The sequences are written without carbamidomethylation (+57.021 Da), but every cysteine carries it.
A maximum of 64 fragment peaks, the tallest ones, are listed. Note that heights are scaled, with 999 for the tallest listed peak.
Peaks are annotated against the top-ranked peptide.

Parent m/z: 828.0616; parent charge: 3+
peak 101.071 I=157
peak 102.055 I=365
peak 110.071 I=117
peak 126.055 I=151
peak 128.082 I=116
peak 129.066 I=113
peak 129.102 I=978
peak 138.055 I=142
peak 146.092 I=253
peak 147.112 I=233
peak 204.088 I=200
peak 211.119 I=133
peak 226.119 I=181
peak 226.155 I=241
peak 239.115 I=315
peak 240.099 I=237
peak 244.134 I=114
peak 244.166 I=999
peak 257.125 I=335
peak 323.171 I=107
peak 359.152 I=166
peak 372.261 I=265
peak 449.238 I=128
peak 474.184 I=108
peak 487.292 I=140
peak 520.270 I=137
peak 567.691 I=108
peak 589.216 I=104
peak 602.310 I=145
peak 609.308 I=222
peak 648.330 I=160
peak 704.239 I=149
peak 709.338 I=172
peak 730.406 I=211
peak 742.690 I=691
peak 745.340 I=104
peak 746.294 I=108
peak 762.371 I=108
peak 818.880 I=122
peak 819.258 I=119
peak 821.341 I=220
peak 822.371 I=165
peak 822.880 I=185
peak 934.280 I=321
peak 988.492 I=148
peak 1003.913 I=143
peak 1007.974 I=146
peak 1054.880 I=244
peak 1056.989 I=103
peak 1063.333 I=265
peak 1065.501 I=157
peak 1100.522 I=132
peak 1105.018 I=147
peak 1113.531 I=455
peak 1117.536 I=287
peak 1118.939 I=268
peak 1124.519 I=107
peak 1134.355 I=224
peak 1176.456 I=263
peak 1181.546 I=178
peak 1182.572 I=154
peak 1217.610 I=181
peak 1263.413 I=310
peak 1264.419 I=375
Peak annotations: 101.07 a1+; 110.07 imm(H); 129.10 y1-H2O+; 147.11 y1+; 239.12 b2-H2O+; 240.10 b2-NH3+; 257.13 b2+; 323.17 internal QPP; 449.24 y4+; 520.27 y5+; 648.33 y7+; 742.69 y22+++; 822.37 precursor-NH3+++; 822.88 y16++; 1007.97 y20-NH3++; 1105.02 y22-NH3++; 1113.53 y22++; 1124.52 y11+; 1181.55 y12+
Hits:
* QQPPQTGTPTHQGGYQQGAASSQK: 90%
Modified residues: none
Theoretical neutral mass: 2481.1633 Da
Precursor mass error: -0.1 ppm
Backbone bonds with an ion: 8 of 23
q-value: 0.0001
From protein: PB1 domain-containing protein (DPMN_051211, A0A9D4CJ14)

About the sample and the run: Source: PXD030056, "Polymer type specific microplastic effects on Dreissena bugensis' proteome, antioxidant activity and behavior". The sample was obtained from Dreissena rostriformis bugensis. Conditions of this sample: material: digestive gland. For digestion, trypsin was used. Analysis was carried out on Q Exactive HF-X.